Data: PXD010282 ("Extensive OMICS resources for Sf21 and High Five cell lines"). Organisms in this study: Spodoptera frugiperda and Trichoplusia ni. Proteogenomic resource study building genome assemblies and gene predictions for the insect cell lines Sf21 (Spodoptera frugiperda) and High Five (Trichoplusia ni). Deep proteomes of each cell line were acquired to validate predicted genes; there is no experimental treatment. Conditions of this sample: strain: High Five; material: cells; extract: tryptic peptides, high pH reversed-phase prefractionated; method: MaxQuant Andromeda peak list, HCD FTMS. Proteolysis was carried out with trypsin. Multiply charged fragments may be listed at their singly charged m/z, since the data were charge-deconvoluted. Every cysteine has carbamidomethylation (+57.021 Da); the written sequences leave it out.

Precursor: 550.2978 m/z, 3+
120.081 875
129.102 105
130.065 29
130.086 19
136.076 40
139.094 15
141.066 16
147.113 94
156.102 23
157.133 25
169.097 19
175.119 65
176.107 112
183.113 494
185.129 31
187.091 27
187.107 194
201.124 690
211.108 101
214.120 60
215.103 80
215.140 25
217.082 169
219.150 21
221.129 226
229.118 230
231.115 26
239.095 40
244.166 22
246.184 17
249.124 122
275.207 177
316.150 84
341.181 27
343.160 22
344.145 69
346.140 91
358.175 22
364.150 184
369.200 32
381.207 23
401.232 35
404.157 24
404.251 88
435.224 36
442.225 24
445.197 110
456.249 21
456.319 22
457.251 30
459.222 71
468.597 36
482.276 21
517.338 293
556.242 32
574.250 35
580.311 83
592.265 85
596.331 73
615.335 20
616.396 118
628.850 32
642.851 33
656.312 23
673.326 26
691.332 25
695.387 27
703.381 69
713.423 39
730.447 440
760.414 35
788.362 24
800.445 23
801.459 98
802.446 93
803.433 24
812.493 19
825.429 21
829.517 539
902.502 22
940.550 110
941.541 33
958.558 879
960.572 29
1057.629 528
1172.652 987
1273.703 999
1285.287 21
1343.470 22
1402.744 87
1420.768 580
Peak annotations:
- 147.113: y(1)
- 275.207: y(2)
- 404.251: y(3)
- 517.338: y(4)
- 730.447: y(6)
- 829.517: y(7)
- 958.558: y(8)
- 1057.629: y(9)
- 1172.652: y(10)
- 1273.703: y(11)
- 1420.768: y(12)
- 229.118: b(2)
- 592.265: b(5)
- 691.332: b(6)
- 129.102: y(1)-H2O
- 130.086: y(1)-NH3
- 713.423: y(6)-NH3
- 812.493: y(7)-NH3
- 940.550: y(8)-H2O
- 941.541: y(8)-NH3
- 211.108: b(2)-H2O
- 358.175: b(3)-H2O
- 459.222: b(4)-H2O
- 574.250: b(5)-H2O
- 673.326: b(6)-H2O
- 201.124: a(2)
- 187.107: internal DV-CO
- 214.120: internal VN
- 215.103: internal DV
- 217.082: internal TD
- 221.129: internal FT-CO
- 231.115: internal FT-H2O
- 249.124: internal FT
- 316.150: internal TDV
- 343.160: internal EVN
- 344.145: internal DVE
- 346.140: internal FTD-H2O
- 364.150: internal FTD
- 445.197: internal TDVE
- 456.249: internal NVLE
- 120.081: immonium F
ID: EVFTDVEVNVLEKK (99%)
Elemental formula: C74H121N17O25; Precursor mass error: -0.2 ppm; Matched intensity: 80%; Bond coverage: 11 of 13; Residues the ladder does not order: E1-V2, N9-V10